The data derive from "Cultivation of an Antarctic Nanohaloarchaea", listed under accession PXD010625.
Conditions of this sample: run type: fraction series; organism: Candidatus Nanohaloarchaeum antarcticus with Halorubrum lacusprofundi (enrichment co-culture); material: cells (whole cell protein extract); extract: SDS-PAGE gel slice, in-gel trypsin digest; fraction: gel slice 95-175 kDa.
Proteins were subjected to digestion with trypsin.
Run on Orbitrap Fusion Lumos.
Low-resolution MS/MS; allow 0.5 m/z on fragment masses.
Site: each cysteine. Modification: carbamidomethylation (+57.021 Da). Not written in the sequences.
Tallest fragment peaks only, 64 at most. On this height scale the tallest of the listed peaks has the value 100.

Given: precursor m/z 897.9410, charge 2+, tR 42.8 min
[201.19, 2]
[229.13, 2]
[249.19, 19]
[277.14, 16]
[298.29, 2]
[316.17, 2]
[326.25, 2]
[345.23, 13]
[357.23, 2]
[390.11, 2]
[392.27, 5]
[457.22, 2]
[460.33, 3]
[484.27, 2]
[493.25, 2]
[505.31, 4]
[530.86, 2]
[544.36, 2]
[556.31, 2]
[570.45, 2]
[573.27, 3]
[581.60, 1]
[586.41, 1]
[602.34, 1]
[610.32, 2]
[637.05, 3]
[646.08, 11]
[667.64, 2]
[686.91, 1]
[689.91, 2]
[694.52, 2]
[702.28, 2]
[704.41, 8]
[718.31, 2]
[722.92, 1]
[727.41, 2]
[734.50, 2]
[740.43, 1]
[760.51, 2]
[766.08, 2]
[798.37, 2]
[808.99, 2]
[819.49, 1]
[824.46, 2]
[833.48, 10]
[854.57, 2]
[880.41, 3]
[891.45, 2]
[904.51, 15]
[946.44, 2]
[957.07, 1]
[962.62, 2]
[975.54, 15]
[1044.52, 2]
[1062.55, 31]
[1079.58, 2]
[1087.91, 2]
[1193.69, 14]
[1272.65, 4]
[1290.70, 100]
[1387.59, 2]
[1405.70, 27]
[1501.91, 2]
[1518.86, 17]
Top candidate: LYLDPMSAAEMIDGLR
Probability correct: 99%
Modified residues: none | Elemental formula: C78H127N19O25S2 | Calculated monoisotopic mass: 1793.8692 Da | Error: -1.0 ppm | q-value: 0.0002 | Measured neutral mass: 1793.867 Da | Residues whose order the peaks leave open: L1-Y2, G14-R16
Matched peaks:
[201.19, 2] n/a
[229.13, 2] n/a
[249.19, 19] a2
[277.14, 16] b2
[298.29, 2] n/a
[316.17, 2] n/a
[326.25, 2] n/a
[345.23, 13] y3
[357.23, 2] n/a
[390.11, 2] n/a
[392.27, 5] n/a
[457.22, 2] n/a
[460.33, 3] y4
[484.27, 2] n/a
[493.25, 2] n/a
[505.31, 4] b4
[530.86, 2] n/a
[544.36, 2] n/a
[556.31, 2] n/a
[570.45, 2] n/a
[573.27, 3] y5
[581.60, 1] n/a
[586.41, 1] n/a
[602.34, 1] n/a
[610.32, 2] n/a
[637.05, 3] y12-H2O++
[646.08, 11] y12++
[667.64, 2] n/a
[686.91, 1] n/a
[689.91, 2] n/a
[694.52, 2] n/a
[702.28, 2] n/a
[704.41, 8] y6
[718.31, 2] n/a
[722.92, 1] n/a
[727.41, 2] n/a
[734.50, 2] n/a
[740.43, 1] n/a
[760.51, 2] n/a
[766.08, 2] n/a
[798.37, 2] n/a
[808.99, 2] n/a
[819.49, 1] n/a
[824.46, 2] n/a
[833.48, 10] y7
[854.57, 2] n/a
[880.41, 3] n/a
[891.45, 2] b8
[904.51, 15] y8
[946.44, 2] n/a
[957.07, 1] n/a
[962.62, 2] n/a
[975.54, 15] y9
[1044.52, 2] y10-H2O
[1062.55, 31] y10
[1079.58, 2] n/a
[1087.91, 2] n/a
[1193.69, 14] y11
[1272.65, 4] y12-H2O
[1290.70, 100] y12
[1387.59, 2] y13-H2O
[1405.70, 27] y13
[1501.91, 2] n/a
[1518.86, 17] y14